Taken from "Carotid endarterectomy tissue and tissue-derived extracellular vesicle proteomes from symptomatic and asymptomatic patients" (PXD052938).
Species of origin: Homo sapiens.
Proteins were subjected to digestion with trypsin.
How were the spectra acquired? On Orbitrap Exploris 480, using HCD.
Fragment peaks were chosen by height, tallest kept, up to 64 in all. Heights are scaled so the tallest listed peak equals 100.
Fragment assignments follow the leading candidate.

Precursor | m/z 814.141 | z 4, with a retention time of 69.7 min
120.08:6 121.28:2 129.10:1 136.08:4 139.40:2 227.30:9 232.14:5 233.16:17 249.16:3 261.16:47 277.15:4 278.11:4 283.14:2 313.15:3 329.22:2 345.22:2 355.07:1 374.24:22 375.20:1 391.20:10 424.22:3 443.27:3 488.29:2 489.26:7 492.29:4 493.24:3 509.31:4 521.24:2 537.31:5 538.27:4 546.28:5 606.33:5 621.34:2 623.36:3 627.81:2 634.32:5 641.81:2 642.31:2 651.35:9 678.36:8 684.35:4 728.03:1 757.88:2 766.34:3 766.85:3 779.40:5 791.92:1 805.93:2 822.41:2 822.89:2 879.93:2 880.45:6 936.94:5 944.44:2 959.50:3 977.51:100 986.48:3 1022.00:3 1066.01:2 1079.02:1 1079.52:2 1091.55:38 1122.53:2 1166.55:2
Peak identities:
F immonium: 120.08
y16²⁺: 936.94
y17²⁺: 986.48
y13²⁺ iso1: 766.85
y13²⁺: 766.34
y18²⁺: 1022.00
b10-H2O: 1079.52
b7: 822.41
b12²⁺ iso1: 642.31
y14²⁺: 822.89
b12²⁺: 641.81
y20²⁺: 1122.53
y1-H2O: 129.10
y19²⁺: 1079.02
What it could be:
#1 QRPPDLDTSSNAVDLLFFTDESGDSRGWK 90%
Modified residues: none
Formula: C141H213N39O50
Share of listed intensity explained: 9%
Bonds covered: 8 of 28
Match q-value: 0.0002
Protein match: Complement C1r subcomponent (C1R, P00736)
Residues: 271-299
Taxon: Homo sapiens
Neutral mass: 3252.535 Da
Residues whose order the peaks leave open: Q1-D7, T8-S9, D14-L15, F17-K29
Probably co-isolated: LFIYNPTTGEFLGR/2 at m/z 814.43, with y2 232.14, b2 261.16, y3 345.22, b3 374.24, y4 492.29, b4 537.31, y5 621.34, b5 651.35, y6 678.36, y7 779.40, y8 880.45, y9 977.51, y10 1091.55